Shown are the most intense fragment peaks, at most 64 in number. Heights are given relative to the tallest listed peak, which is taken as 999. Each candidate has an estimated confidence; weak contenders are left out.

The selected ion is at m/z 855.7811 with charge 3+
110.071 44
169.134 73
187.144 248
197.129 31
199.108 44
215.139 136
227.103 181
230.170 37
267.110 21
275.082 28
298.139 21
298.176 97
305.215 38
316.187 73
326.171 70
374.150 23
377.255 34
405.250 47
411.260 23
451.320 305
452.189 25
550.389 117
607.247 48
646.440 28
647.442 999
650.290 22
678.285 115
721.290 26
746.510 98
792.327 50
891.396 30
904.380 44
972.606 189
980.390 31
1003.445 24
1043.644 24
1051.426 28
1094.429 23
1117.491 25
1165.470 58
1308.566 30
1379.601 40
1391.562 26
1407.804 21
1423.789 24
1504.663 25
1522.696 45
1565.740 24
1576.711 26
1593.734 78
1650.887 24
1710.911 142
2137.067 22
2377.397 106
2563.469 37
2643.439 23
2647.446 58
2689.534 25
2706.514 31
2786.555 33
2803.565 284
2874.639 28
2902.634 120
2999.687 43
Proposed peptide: TLTLNC[+57.0215]VNPEHENAPEVPVK[+304.2071] (99%)
Mass error: -0.6 ppm | Cleavages seen: 10 of 19 | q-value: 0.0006 | Species: Rattus norvegicus | Order not shown by the fragments: T1-L2, N5-E10, H11-N13, P15-E16
Fragment annotation: 647.442 (y3); 451.320 (y1); 187.144 (a2); 972.606 (y6); 227.103 (int PE); 215.139 (b2); 550.389 (y2); 678.285 (int PEHENA); 746.510 (y4); 298.176 (b3-H2O); 1593.734 (b14); 316.187 (b3); 326.171 (int PEV); 607.247 (int PEHEN); 1522.696 (b13); 110.071 (imm(H)); 199.108 (int PE-CO); 305.215 (intact tag); 197.129 (b2-H2O); 275.082 (int NC[+57.0215]); 1576.711 (b14-NH3); 452.189 (int HENA); 1423.789 (y10); 1565.740 (a14); 1043.644 (y7); 374.150 (int NC[+57.0215]V); 411.260 (b4-H2O); 2137.067 (y16); 267.110 (int EH); 298.139 (int APE)

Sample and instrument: The origin of the sample is Rattus norvegicus. The digestion used trypsin. For these measurements the instrument was Q Exactive HF.